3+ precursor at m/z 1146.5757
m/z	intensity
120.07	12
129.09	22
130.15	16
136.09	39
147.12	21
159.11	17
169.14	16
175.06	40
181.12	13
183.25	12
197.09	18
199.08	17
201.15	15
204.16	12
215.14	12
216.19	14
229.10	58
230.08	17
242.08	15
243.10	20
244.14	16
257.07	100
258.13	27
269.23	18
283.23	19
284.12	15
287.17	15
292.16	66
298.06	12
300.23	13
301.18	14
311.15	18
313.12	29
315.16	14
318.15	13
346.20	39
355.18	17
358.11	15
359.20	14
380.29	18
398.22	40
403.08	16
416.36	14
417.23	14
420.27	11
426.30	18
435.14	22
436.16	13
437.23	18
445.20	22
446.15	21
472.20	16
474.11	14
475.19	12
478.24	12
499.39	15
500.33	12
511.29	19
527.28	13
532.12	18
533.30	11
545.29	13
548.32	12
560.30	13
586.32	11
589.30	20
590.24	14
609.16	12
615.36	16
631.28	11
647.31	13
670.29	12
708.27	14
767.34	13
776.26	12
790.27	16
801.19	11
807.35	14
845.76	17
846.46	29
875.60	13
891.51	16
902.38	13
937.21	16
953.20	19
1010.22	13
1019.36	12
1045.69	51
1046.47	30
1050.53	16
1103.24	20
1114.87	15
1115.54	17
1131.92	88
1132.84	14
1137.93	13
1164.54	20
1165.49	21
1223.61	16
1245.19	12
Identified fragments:
m/z 175.06: y1+ +R
m/z 767.34: y7+
m/z 1050.53: y10+ +GLL
m/z 1164.54: y11+ +N
m/z 1010.22: y19++
m/z 1045.69: y20++ +A
m/z 1103.24: y21++ +D
m/z 1131.92: y22++ +G
m/z 1245.19: y24++ +NI
m/z 257.07: b2+ +LE(me)
m/z 420.27: b3+ +Y
m/z 548.32: b4+ +Q
m/z 229.10: a2+
m/z 902.38: y17++ or y26+++
m/z 136.09: immonium Y
m/z 159.11: immonium W
Top hit: LE(me)YQWTNNIGDANTIGTRPDNGLLSVGVSYR, 85%
Cleavages seen: 12 of 30 | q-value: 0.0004 | Order taken from the database: L1-E2, W5-N7, N8-I9, N13-D20, G22-L24, S25-Y30

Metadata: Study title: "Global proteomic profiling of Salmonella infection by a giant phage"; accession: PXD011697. Sampled organism(s): Salmonella phage SPN3US. Experimental condition: material: cells; medium: M9CA medium with glucose. Protease for the digest: trypsin. The spectra were recorded on Orbitrap Fusion Lumos. Fragment m/z values are accurate only to about 0.5.